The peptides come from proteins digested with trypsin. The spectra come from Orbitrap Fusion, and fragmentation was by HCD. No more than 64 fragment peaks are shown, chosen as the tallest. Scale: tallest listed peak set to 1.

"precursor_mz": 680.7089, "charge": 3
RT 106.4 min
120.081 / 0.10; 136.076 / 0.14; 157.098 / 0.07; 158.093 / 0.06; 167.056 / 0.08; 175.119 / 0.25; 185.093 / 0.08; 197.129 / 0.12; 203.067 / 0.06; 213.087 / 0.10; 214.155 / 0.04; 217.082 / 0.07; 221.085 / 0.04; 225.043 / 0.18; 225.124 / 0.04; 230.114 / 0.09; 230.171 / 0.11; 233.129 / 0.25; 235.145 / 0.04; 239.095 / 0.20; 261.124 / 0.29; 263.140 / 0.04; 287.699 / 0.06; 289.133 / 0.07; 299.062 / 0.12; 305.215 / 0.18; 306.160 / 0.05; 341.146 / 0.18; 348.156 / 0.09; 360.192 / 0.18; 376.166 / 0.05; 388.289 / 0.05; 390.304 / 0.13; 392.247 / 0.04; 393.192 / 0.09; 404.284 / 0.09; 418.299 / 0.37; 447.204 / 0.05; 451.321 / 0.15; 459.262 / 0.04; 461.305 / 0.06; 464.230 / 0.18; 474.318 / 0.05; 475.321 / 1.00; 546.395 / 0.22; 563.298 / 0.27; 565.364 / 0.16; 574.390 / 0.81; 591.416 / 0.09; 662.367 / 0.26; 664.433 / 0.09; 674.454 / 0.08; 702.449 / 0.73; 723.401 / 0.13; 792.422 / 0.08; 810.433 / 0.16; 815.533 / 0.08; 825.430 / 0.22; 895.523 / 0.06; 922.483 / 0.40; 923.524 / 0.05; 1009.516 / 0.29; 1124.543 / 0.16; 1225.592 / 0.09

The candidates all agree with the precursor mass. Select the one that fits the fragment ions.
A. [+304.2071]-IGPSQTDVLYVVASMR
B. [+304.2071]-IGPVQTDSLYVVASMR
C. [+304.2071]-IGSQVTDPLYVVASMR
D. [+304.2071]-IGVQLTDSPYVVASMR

D, sequence [+304.2071]-IGVQLTDSPYVVASMR. Totals of matched b and y ions: 9 for A, 9 for B, 9 for C and 16 for D.

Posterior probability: 0.99
Fragment matches:
| m/z | ion |
|---|---|
| 175.119 | y1 |
| 306.160 | y2 |
| 393.192 | y3 |
| 464.230 | y4 |
| 563.298 | y5 |
| 662.367 | y6 |
| 825.430 | y7 |
| 922.483 | y8 |
| 1009.516 | y9 |
| 1124.543 | y10 |
| 1225.592 | y11 |
| 418.299 | b1 |
| 475.321 | b2 |
| 574.390 | b3 |
| 702.449 | b4 |
| 815.533 | b5 |
| 158.093 | y1-NH3 |
| 289.133 | y2-NH3 |
| 376.166 | y3-NH3 |
| 447.204 | y4-NH3 |
| 390.304 | a1 |
| 546.395 | a3 |
| 674.454 | a4 |
| 157.098 | int GV |
| 185.093 | int SP |
| 203.067 | int DS |
| 217.082 | int TD |
| 233.129 | int PY-CO |
| 235.145 | int YV-CO |
| 261.124 | int PY |
| 263.140 | int YV |
| 348.156 | int SPY |
| 360.192 | int PYV |
| 459.262 | int PYVV |
| 136.076 | Y immonium |
| 305.215 | tag ion |